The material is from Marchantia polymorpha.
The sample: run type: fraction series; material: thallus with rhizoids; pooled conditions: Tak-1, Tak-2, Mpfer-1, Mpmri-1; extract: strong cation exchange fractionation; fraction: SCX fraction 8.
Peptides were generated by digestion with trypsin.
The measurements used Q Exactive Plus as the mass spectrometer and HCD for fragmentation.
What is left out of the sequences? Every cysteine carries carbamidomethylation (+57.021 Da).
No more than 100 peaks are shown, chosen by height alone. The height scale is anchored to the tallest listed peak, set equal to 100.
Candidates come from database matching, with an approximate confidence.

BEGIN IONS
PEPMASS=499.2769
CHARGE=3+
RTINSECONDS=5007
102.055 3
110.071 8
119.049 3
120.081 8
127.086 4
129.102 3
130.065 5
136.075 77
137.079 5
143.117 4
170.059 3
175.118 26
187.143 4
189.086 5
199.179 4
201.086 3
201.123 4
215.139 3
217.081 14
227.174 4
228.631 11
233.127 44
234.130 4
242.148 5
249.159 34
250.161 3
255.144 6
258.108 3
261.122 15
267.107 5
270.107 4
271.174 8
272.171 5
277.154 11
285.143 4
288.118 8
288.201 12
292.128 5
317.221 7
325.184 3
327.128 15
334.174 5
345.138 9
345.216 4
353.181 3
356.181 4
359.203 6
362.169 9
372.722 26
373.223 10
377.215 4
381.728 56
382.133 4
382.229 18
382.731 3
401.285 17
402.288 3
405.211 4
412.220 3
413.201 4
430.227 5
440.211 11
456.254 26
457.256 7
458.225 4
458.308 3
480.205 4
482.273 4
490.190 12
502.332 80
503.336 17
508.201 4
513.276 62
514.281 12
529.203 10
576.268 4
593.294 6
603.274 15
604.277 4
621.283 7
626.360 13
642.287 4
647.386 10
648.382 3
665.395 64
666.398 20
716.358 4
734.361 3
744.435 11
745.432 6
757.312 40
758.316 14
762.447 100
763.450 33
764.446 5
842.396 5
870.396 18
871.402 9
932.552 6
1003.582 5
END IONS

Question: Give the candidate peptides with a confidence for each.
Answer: YLSEAGLPYTIIR
Posterior probability: 99%

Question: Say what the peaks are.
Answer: [(102.055, "Imm-E"), (136.075, "Imm-Y"), (137.079, "Imm-Y isotope"), (175.118, "y1"), (187.143, "internal TI-CO"), (189.086, "internal SE-CO"), (199.179, "internal II-CO"), (201.086, "internal EA"), (201.123, "internal LS"), (215.139, "internal TI"), (217.081, "internal SE"), (227.174, "internal II"), (233.127, "internal PY-CO"), (234.130, "internal PY-CO isotope"), (242.148, "internal AGL"), (249.159, "a2"), (250.161, "a2 isotope"), (258.108, "internal EAG"), (261.122, "internal PY"), (270.107, "internal SEA-H2O"), (271.174, "y2-NH3"), (277.154, "b2"), (288.118, "internal SEA"), (288.201, "y2"), (345.138, "internal SEAG"), (362.169, "internal PYT"), (372.722, "y6-H2O^2+"), (373.223, "y6-H2O^2+ isotope"), (381.728, "y6^2+"), (382.229, "y6^2+ isotope"), (382.731, "y6^2+ 2nd isotope"), (401.285, "y3"), (402.288, "y3 isotope"), (502.332, "y4"), (503.336, "y4 isotope"), (593.294, "a6"), (603.274, "b6-H2O"), (604.277, "b6-H2O isotope"), (621.283, "b6"), (647.386, "y5-H2O"), (665.395, "y5"), (666.398, "y5 isotope"), (716.358, "b7-H2O"), (734.361, "b7"), (744.435, "y6-H2O"), (745.432, "y6-H2O isotope"), (762.447, "y6"), (763.450, "y6 isotope"), (764.446, "y6 2nd isotope"), (932.552, "y8"), (1003.582, "y9")]

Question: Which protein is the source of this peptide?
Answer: NAD(P)-binding domain-containing protein (AXG93_3437s1150, A0A176W1I1), residues 258 to 270.

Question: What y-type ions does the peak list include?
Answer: y1, y2, y3, y4, y5, y6, y8 and y9.